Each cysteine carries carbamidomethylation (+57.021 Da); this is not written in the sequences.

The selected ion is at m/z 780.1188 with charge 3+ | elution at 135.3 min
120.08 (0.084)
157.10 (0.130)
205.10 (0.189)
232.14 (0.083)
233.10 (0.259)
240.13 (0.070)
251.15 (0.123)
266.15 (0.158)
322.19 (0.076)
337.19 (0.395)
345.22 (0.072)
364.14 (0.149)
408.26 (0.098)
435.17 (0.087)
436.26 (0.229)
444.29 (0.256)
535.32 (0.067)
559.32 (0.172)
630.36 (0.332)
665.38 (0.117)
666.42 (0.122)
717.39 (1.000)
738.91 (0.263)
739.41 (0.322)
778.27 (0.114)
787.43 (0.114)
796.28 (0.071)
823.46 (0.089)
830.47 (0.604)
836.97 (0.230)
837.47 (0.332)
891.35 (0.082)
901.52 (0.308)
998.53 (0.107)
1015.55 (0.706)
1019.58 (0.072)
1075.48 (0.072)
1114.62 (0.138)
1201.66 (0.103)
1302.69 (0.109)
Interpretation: HLAPPGLHPVPGGVFPVPPAAVVL - 90%
Molecular formula: C114H176N28O25
Monoisotopic mass: 2337.3361 Da
Mass error: -0.7 ppm
Share of listed intensity explained: 24%
Bond coverage: 8 of 23
Organism: Homo sapiens
Precursor neutral mass: 2337.335 Da
Fragment annotation:
mz,ion
666.42,y_7
251.15,b_2
322.19,b_3
823.46,b_8
1019.58,b_10
665.38,b_14²⁺
738.91,b_15²⁺
787.43,b_16²⁺
836.97,b_17²⁺
120.08,F immonium
739.41,b_15²⁺ 13C
837.47,b_17²⁺ 13C

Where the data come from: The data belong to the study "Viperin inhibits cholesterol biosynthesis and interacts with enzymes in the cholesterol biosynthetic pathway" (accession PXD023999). Derived from Homo sapiens. Sample details: strain: HEK293T; material: cells; genotype: 3x-FLAG empty vector; treatment: anti-FLAG pull-down; extract: anti-FLAG immunoprecipitation. enzyme=trypsin. The instrument was Orbitrap Fusion, and the fragmentation method was HCD.